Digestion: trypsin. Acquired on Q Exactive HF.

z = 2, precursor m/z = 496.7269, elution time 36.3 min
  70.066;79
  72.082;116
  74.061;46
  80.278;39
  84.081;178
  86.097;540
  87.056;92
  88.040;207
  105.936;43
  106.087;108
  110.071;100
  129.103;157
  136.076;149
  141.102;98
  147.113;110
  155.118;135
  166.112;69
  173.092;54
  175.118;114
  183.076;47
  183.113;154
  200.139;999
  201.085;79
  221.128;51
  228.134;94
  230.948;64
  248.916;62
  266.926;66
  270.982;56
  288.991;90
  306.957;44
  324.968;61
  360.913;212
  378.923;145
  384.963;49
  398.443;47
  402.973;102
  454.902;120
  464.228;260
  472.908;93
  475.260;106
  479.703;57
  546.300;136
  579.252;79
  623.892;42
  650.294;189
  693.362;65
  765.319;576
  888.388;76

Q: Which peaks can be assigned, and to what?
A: 175.118 is y1, 464.228 is y4, 579.252 is y5, 650.294 is y6, 765.319 is y7, 228.134 is b2, 87.056 is a1, 200.139 is a2, 74.061 is immonium T, 86.097 is immonium L/I, 88.040 is immonium D

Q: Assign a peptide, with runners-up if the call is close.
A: NIDADTGMR 0.99